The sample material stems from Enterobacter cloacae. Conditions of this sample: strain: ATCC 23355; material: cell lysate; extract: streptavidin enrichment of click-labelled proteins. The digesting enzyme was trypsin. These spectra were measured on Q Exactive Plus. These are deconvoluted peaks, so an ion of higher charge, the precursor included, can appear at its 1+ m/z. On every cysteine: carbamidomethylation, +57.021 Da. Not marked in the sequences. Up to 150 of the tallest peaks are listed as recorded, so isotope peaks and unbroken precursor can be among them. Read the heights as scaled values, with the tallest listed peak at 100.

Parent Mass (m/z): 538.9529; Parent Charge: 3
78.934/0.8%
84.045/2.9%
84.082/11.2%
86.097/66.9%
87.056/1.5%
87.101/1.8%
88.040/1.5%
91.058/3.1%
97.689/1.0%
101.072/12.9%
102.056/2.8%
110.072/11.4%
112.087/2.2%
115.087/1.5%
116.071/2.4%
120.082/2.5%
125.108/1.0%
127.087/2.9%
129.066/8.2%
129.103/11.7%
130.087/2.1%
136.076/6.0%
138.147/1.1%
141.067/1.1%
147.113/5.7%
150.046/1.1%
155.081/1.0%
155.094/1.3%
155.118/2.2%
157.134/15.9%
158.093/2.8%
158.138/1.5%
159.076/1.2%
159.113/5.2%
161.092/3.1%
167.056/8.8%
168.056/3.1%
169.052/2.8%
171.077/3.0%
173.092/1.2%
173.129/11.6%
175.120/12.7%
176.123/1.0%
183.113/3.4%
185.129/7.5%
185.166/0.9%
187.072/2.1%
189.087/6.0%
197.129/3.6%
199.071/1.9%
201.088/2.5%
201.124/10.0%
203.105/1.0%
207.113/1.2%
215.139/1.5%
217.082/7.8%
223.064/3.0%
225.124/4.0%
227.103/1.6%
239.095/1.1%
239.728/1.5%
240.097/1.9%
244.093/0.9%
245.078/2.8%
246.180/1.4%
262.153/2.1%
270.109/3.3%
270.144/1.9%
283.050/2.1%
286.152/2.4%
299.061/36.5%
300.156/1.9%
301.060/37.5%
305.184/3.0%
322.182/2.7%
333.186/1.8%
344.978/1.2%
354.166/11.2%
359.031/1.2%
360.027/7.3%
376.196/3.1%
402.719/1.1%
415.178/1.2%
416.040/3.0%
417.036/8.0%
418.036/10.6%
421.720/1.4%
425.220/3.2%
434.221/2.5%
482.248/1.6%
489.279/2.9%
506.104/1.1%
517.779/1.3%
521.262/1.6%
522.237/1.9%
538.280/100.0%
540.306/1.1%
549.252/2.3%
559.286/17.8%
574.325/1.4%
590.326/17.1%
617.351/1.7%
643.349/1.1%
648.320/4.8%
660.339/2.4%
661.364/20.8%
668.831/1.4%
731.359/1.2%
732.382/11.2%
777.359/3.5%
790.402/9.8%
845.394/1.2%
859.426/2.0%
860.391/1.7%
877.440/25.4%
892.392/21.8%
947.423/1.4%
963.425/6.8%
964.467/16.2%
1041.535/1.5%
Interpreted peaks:
84.05 imm E-H2O
84.08 imm K-NH3
87.06 imm N
102.06 imm E
112.09 imm R-NH3
158.09 y(1)-NH3
161.09 a(2)
171.08 b(2)-H2O
175.12 y(1)
176.12 y(1) isotope
189.09 b(2)
333.19 y(3)
521.26 y(10)++
559.29 y(5)
574.33 b(6)
660.34 y(6)
731.36 y(7)
1041.54 y(10)
Peptide matches:
1. TSTGKVPVNATPESAR	0.90
Chemical formula: C67H115N21O25 | Monoisotopic mass: 1613.8373 Da | Mass error: -0.3 ppm | Intensity explained: 10% | Cleavages seen: 7 of 15 | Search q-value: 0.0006 | Neutral mass: 1613.837 Da | Residues whose order the peaks leave open: T1-S2, T3-V6, P7-N9, P12-E13, S14-A15